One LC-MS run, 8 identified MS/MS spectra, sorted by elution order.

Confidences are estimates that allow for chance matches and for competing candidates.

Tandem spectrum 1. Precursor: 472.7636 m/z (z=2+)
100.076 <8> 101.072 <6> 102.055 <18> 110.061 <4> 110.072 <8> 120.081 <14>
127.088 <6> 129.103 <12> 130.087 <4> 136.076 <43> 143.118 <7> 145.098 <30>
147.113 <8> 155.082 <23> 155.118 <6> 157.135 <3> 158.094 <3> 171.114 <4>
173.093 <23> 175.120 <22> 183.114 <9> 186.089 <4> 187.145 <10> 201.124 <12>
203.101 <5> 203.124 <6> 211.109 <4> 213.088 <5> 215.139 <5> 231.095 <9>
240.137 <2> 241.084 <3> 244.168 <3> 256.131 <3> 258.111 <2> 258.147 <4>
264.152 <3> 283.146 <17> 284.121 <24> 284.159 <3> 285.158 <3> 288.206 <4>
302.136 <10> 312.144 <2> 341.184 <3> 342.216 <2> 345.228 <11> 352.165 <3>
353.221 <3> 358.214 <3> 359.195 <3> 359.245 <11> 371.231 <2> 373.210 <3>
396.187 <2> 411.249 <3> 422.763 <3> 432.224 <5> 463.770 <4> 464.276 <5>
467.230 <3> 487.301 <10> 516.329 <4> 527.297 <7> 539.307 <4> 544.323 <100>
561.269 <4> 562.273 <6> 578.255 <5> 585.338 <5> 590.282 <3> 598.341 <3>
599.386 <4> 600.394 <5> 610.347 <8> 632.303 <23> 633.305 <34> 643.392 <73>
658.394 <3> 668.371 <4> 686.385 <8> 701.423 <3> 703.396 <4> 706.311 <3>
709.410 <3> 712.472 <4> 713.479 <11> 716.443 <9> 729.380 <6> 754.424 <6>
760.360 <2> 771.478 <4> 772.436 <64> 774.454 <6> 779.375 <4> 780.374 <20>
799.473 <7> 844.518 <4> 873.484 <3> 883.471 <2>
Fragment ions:
175.120,y1
288.206,y2
359.245,y3
487.301,y4
544.323,y5
643.392,y6
772.436,y7
873.484,y8
173.093,b2
302.136,b3
158.094,y1-NH3
342.216,y3-NH3
527.297,y5-NH3
264.152,y5-NH3^2+
754.424,y7-H2O
155.082,b2-H2O
145.098,a2
186.089,internal-GQ
285.158,internal-VGQ
101.072,Q immonium
102.055,E immonium
Leading candidate: ATEVGQALR - 99%
PTMs: none
Formula: C39H69N13O14
Precursor neutral mass: 943.513 Da
Residues whose order the peaks leave open: none
Likely co-fragmented peptide: HVDPEQVAQHVR, charge 3, m/z 472.25; its peaks: b3 352.165, y3 411.249, y4 539.307, y5 610.347, y6 709.410

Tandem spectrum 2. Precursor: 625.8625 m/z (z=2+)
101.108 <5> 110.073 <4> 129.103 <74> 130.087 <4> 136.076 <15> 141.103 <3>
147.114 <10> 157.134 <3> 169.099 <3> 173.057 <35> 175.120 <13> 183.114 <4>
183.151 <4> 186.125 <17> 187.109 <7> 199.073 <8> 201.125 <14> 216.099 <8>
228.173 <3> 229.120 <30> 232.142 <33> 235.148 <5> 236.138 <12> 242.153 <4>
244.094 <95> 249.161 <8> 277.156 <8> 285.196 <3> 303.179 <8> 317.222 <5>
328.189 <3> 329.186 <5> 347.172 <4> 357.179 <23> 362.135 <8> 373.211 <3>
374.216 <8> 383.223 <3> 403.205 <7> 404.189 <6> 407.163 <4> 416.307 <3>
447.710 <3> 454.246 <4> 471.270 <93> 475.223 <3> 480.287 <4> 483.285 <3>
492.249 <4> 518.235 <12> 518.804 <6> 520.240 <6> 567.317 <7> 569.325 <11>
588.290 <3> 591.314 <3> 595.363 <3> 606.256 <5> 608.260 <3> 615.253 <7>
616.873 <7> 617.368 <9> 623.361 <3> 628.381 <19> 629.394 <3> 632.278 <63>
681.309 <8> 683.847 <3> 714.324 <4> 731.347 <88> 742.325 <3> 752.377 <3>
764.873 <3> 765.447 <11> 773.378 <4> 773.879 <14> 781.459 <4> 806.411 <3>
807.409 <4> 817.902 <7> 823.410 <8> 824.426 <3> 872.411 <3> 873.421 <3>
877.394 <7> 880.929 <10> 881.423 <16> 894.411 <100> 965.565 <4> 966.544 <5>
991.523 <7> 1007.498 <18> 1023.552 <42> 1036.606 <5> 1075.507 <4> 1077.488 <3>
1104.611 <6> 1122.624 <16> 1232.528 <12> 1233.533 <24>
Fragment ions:
147.114,y1
317.222,y3
480.287,y4
567.317,y5
781.459,y7
966.544,y9
1023.552,y10
1122.624,y11
228.173,b2
285.196,b3
991.523,b10
1104.611,b11
129.103,y1-H2O
130.087,y1-NH3
277.156,b6-H2O^2+
101.108,a1
136.076,Y immonium
Leading candidate: KVGGQTISYGLK - 90%
PTMs: none
Formula: C56H95N15O17
Precursor neutral mass: 1249.710 Da
Residues whose order the peaks leave open: G4-Q5, T6-I7

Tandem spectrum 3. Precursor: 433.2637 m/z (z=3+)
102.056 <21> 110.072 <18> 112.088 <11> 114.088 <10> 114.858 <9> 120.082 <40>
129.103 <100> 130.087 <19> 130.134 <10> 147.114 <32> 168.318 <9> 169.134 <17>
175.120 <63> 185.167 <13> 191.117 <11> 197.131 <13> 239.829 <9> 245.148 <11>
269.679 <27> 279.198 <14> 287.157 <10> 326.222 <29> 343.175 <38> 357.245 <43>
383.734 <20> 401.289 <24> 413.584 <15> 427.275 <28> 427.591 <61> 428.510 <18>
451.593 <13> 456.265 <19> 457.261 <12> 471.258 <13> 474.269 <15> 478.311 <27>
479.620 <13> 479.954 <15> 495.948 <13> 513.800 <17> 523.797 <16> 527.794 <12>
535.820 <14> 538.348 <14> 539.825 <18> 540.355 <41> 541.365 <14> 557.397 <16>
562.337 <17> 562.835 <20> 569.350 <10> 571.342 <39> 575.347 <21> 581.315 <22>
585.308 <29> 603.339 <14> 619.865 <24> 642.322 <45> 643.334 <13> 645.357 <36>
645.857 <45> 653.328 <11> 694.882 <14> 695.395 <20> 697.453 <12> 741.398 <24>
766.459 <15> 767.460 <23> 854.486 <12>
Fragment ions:
175.120,y1
557.397,y4
279.198,y4^2+
357.245,y6^2+
478.311,y8^2+
535.820,y9^2+
571.342,y10^2+
343.175,b3
456.265,b4
585.308,b5
642.322,b6
741.398,b7
854.486,b8
562.337,b10^2+
427.275,y3-NH3
540.355,y4-NH3
562.835,y10-NH3^2+
427.591,precursor-NH3^3+
102.056,E immonium
112.088,R-NH3 immonium
Leading candidate: RADLEGVLLRR - 99%
PTMs: none
Formula: C55H100N20O16
Precursor neutral mass: 1296.769 Da
Residues whose order the peaks leave open: L9-R10

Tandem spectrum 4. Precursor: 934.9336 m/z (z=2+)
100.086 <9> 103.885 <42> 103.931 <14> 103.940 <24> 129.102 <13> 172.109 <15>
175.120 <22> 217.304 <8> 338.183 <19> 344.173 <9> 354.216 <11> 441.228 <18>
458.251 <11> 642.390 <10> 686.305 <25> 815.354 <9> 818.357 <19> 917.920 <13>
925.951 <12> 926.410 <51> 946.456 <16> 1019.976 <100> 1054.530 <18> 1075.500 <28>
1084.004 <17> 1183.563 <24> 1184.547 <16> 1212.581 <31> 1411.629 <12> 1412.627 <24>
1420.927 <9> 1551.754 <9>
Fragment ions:
175.120,y1
458.251,y3
1054.530,y8
1183.563,y9
1412.627,y11
686.305,b5
815.354,b6
1411.629,b11
344.173,y2-NH3
441.228,y3-NH3
926.410,precursor-NH3^2+
Leading candidate: WNRNDEYYAQAPWR - 90%
PTMs: none
Formula: C85H113N25O24
Precursor neutral mass: 1867.853 Da
Residues whose order the peaks leave open: W1-R3, N4-D5, Y7-A11, P12-W13

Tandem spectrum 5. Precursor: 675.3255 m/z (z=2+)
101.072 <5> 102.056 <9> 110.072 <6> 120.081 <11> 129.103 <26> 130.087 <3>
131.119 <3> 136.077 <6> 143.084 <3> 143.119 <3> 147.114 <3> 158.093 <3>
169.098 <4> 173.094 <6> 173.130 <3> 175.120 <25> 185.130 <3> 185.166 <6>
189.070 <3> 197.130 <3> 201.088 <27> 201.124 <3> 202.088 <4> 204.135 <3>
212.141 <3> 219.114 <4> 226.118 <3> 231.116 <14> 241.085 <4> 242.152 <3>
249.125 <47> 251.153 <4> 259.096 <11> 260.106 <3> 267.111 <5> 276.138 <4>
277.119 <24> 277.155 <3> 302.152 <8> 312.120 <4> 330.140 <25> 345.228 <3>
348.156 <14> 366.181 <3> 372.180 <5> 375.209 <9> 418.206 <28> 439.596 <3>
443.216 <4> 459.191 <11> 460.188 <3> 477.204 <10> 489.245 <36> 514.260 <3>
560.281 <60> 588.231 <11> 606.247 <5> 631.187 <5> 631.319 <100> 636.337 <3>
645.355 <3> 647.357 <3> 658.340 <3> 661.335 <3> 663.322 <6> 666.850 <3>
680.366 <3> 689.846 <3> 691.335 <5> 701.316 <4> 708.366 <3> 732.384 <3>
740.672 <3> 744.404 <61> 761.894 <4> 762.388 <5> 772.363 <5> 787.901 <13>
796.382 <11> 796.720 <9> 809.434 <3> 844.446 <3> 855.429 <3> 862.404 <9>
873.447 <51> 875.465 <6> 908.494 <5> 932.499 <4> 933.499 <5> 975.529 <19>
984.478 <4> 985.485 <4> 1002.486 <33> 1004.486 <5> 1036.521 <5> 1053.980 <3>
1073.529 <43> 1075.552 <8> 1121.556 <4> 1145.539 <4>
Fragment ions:
175.120,y1
418.206,y4
489.245,y5
560.281,y6
631.319,y7
744.404,y8
873.447,y9
1002.486,y10
1073.529,y11
277.119,b2
348.156,b3
477.204,b4
606.247,b5
158.093,y1-NH3
855.429,y9-H2O
984.478,y10-H2O
459.191,b4-H2O
588.231,b5-H2O
701.316,b6-H2O
772.363,b7-H2O
102.056,a1
249.125,a2
143.084,internal-AA
173.094,internal-AE-CO
185.130,internal-LA
201.088,internal-AE
219.114,internal-FA
372.180,internal-EEL
443.216,internal-AEEL
120.081,F immonium
985.485,y10-H2O M+1
Leading candidate: EFAEELAAAGADR - 99%
PTMs: none
Formula: C57H88N16O22
Precursor neutral mass: 1348.636 Da
Residues whose order the peaks leave open: E1-F2, G10-D12

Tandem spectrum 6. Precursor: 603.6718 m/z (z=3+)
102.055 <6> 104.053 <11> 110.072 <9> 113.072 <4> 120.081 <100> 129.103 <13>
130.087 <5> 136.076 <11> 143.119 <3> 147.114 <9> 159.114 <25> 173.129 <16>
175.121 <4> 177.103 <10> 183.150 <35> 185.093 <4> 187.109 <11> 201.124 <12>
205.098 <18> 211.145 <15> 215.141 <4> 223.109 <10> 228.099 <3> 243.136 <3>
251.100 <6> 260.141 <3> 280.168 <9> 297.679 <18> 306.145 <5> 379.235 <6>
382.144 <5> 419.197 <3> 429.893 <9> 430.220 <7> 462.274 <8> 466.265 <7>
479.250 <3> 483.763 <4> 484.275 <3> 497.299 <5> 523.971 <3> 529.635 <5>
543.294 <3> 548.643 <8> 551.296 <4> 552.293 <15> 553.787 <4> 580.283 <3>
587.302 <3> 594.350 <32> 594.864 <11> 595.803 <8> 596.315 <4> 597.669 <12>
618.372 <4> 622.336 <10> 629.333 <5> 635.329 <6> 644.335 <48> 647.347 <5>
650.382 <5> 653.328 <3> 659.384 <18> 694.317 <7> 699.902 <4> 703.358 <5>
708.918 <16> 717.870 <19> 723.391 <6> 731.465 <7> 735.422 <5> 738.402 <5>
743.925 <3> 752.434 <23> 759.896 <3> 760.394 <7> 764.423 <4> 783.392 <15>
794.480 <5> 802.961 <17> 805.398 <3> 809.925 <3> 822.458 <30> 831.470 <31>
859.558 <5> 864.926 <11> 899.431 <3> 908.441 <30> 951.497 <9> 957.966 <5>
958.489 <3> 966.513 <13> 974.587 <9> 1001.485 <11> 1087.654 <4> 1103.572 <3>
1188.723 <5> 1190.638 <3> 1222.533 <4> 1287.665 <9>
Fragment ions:
147.114,y1
462.274,y4
618.372,y5
731.465,y6
859.558,y7
974.587,y8
1087.654,y9
1188.723,y10
594.864,y10^2+
659.384,y11^2+
708.918,y12^2+
752.434,y13^2+
802.961,y14^2+
831.470,y15^2+
205.098,b2
306.145,b3
596.315,b11^2+
129.103,y1-H2O
130.087,y1-NH3
650.382,y11-H2O^2+
699.902,y12-H2O^2+
743.925,y13-NH3^2+
822.458,y15-H2O^2+
177.103,a2
597.669,precursor-H2O^3+
102.055,E immonium
120.081,F immonium
Leading candidate: FGTSVETLDKLRPAFK - 99%
PTMs: none
Formula: C83H133N21O24
Precursor neutral mass: 1807.994 Da
Residues whose order the peaks leave open: P13-F15
Likely co-fragmented peptide: LSPLSVSYMFPSHGSVEPGHRK, charge 4, m/z 603.81; its peaks: b2 201.124, y4 497.299, y5 594.350, y6 723.391, y9 966.513, y10 1103.572, y12 1287.665

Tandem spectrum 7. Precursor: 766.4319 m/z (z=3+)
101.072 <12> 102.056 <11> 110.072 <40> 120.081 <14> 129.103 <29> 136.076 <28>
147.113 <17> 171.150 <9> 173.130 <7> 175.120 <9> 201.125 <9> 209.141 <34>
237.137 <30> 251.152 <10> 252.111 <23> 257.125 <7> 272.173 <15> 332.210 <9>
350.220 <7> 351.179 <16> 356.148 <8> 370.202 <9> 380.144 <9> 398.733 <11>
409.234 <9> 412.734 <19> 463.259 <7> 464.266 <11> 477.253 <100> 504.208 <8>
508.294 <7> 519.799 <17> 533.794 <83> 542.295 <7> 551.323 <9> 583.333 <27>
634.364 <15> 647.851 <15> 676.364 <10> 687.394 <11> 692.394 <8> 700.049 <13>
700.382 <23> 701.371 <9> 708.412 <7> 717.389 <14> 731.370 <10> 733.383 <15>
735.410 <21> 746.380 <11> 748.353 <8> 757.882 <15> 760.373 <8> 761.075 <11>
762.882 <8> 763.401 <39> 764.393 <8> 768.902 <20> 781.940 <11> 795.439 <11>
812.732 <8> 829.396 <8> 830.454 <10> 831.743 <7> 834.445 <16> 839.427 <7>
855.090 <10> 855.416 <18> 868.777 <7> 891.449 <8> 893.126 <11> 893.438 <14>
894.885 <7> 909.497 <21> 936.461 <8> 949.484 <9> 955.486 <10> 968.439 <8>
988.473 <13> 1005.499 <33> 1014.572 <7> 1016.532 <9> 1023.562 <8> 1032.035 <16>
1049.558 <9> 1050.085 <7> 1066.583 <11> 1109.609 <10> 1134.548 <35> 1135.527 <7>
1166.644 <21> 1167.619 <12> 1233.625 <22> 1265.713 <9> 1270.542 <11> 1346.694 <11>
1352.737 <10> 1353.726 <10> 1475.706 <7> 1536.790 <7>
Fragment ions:
175.120,y1
272.173,y2
409.234,y3
508.294,y4
708.412,y6
795.439,y7
909.497,y8
1109.609,y10
1166.644,y11
1265.713,y12
1352.737,y13
781.940,y15^2+
252.111,b2
351.179,b3
464.266,b4
634.364,b6
735.410,b7
1014.572,b10-H2O
830.454,b17-NH3^2+
110.072,H immonium
Leading candidate: NHVLGITPISVGSLNSSLVHPR - 99%
PTMs: none
Formula: C101H169N31O30
Precursor neutral mass: 2296.274 Da
Residues whose order the peaks leave open: N1-H2, G5-I6, P8-I9, S13-L14, S17-L18
Likely co-fragmented peptide: HVLHTVHELVEGNAPDYQIK, charge 3, m/z 767.07; its peaks: y1 147.113, b2 237.137, b3 350.220, y4 551.323, b6 687.394, y6 763.401, y7 834.445, y9 1005.499, b9 1066.583, y10 1134.548, y11 1233.625, y12 1346.694, b14 1536.790

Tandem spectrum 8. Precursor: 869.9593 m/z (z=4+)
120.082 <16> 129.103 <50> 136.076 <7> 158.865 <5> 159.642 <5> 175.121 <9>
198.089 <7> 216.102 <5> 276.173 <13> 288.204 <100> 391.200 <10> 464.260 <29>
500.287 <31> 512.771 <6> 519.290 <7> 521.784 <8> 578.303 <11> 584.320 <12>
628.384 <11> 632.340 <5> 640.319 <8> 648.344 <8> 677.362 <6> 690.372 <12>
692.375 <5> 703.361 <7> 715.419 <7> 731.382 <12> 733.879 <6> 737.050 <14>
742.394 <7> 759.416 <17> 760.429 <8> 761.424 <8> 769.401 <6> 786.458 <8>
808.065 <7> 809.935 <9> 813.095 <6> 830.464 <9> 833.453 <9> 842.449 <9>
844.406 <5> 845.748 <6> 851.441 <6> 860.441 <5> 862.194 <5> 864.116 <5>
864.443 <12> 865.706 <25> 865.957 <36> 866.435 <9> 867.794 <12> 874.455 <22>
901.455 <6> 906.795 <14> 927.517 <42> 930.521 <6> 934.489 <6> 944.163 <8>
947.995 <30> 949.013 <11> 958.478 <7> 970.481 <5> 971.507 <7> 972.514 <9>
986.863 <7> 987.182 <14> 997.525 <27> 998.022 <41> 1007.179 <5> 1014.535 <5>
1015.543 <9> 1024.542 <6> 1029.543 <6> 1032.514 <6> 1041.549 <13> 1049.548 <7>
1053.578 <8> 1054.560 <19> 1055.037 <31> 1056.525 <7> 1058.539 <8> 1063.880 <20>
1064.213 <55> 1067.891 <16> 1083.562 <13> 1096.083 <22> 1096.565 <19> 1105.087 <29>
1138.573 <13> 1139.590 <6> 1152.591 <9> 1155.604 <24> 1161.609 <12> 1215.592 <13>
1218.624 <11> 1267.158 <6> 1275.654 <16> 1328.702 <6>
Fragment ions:
175.121,y1
288.204,y2
500.287,y4
628.384,y5
759.416,y6
830.464,y7
927.517,y8
464.260,y8^2+
1041.549,y9
1155.604,y10
578.303,y10^2+
742.394,y13^2+
1049.548,y19^2+
867.794,y23^3+
986.863,y26^3+
1029.543,y27^3+
1067.891,y28^3+
276.173,b2
391.200,b3
519.290,b4
648.344,b5
761.424,b6
690.372,b11^2+
809.935,b14^2+
874.455,b15^2+
947.995,b16^2+
632.340,b16^3+
997.525,b17^2+
1054.560,b18^2+
703.361,b18^3+
1105.087,b19^2+
737.050,b19^3+
1161.609,b20^2+
1218.624,b21^2+
1275.654,b22^2+
906.795,b24^3+
1063.880,b28^3+
1024.542,y9-NH3
512.771,y9-NH3^2+
1138.573,y10-NH3
733.879,y13-NH3^2+
865.957,b15-NH3^2+
1096.083,b19-H2O^2+
1096.565,b19-NH3^2+
1152.591,b20-H2O^2+
1267.158,b22-NH3^2+
865.706,precursor-NH3^4+
640.319,internal-PAMKPD
120.082,F immonium
998.022,b17^2+ M+1
1064.213,b28^3+ M+1
Leading candidate: FKDKELDFSRIPAAEFVNTINNPAMKPDIR - 99%
PTMs: none
Formula: C156H246N42O46S
Precursor neutral mass: 3475.808 Da
Residues whose order the peaks leave open: F1-K2, F8-I11, P12-A14, P27-D28

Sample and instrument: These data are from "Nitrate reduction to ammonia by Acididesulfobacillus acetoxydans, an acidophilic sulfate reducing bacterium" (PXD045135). Sample origin: Acididesulfobacillus acetoxydans. Sample details: strain: DSM 29876; material: cells; medium: anoxic basal medium with glycerol and yeast extract; time: mid-exponential phase; treatment: nitrate as electron acceptor (20 mM nitrate). The peptides result from digestion with trypsin. Run on Orbitrap Exploris 480, fragmented with HCD.